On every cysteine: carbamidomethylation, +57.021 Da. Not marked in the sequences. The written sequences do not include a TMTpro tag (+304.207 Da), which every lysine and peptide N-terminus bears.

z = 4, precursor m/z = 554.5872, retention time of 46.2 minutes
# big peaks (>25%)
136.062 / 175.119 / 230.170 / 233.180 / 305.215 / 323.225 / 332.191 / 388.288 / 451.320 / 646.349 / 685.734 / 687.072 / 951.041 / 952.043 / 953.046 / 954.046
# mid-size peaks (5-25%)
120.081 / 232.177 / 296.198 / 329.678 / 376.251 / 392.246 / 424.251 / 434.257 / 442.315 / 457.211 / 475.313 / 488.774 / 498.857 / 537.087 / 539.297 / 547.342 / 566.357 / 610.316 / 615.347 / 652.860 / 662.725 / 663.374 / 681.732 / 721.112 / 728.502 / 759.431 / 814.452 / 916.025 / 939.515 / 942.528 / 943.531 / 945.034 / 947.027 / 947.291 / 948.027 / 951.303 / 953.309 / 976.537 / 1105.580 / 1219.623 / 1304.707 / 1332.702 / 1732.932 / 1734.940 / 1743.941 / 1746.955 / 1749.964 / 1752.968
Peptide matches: {"SRDLAEENLKK": "99%"}
Calculated mass: 2214.3154 Da
Error: +2.0 ppm
Matched intensity: 32%
Backbone bonds with an ion: 8 of 10
Protein: Inositol 1,4,5-triphosphate receptor associated 2 (Irag2, Q60664)
Protein positions: 222-232
Order not fixed by the main ion series: R2-D3, L4-A5
Assignments: intact tag 305.22 | b3++ 332.19 | b1 392.25 | b5++ 424.25 | y2++ 442.32 | y1 451.32 | b6++ 488.77 | y3++ 498.86 | b8++ 610.32 | b3-NH3 646.35 | b3 663.37 | b4-NH3 759.43 | b6 976.54 | b7 1105.58 | b8 1219.62 | a9 1304.71 | b9 1332.70

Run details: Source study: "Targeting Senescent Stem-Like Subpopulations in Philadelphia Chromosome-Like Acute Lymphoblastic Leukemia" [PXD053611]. The biological material was derived from Mus musculus. Sample details: run type: fraction series; material: leukemia cells from xenograft; health: CRLF2-rearranged Ph-like B-cell acute lymphoblastic leukemia; treatment: ruxolitinib in vivo; extract: TiO2 phosphopeptide enrichment; mixed channels: ruxolitinib 0, 3, 7, 28, 56 days in two xenograft models; fraction: 7. The protein sample was treated with trypsin for digestion. Spectra from Q Exactive HF, fragmentation method HCD.